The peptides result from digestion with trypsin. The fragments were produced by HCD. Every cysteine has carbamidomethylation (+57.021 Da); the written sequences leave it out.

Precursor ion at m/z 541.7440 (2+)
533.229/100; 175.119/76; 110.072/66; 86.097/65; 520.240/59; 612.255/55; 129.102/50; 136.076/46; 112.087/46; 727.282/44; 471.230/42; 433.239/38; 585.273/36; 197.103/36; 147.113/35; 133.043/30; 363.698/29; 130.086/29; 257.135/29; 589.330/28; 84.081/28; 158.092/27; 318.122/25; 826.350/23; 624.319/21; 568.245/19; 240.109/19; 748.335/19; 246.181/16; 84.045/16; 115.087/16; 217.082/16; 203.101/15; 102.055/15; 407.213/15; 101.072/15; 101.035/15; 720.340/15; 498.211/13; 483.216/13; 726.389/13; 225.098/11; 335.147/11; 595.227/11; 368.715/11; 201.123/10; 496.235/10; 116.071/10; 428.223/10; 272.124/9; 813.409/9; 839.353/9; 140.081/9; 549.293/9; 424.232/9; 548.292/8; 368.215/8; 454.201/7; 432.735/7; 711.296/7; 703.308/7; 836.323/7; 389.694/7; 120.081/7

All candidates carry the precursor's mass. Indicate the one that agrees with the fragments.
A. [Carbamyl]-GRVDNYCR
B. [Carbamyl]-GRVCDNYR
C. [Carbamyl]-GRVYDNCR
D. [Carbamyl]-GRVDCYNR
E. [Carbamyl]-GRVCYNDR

Choice A ([Carbamyl]-GRVDNYCR). Looking at matched b and y ions, we get 11 for A, 5 for B, 7 for C, 7 for D and 5 for E.

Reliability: high
Fragment matches:
| m/z | ion |
|---|---|
| 101.035 | b1 |
| 112.087 | imm(R-NH3) |
| 133.043 | imm(C(cam)) |
| 136.076 | imm(Y) |
| 158.092 | y1-NH3 |
| 175.119 | y1 |
| 240.109 | b2-NH3 |
| 257.135 | b2 |
| 318.122 | y2-NH3 |
| 335.147 | y2 |
| 454.201 | b4-NH3 |
| 471.230 | b4 |
| 483.216 | y7-NH3(2+) |
| 498.211 | y3 |
| 533.229 | precursor-NH3(2+) |
| 568.245 | b5-NH3 |
| 585.273 | b5 |
| 595.227 | y4-NH3 |
| 612.255 | y4 |
| 720.340 | a6 |
| 727.282 | y5 |
| 748.335 | b6 |
| 826.350 | y6 |